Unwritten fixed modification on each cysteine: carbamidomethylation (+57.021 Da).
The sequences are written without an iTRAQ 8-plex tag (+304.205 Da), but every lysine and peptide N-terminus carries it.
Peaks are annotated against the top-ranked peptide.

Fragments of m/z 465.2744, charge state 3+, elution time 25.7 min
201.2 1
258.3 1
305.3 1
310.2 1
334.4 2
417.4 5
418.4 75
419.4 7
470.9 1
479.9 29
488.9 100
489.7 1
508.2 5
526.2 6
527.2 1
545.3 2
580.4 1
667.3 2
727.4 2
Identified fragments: y3++ (334.4); y6++ (488.9); b1+ (418.4); b4+ (727.4); y6-H2O++ (479.9); b1+ 13C (419.4)
Best candidate: IPPDSEK (85%) / LPPDSEK (5%)
I/L variants: identical fragment masses.
Modifications: only the fixed ones
Calculated monoisotopic mass: 1392.8074 Da
Bonds covered: 2 of 6
Order not shown by the fragments: P2-D4, S5-K7

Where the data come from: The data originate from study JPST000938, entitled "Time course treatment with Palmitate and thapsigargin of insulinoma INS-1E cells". Source species: Rattus rattus. The sample was digested using trypsin. Peptides were fragmented with CID and the spectra were recorded on LTQ Orbitrap Velos. Low-resolution MS/MS; allow 0.5 m/z on fragment masses.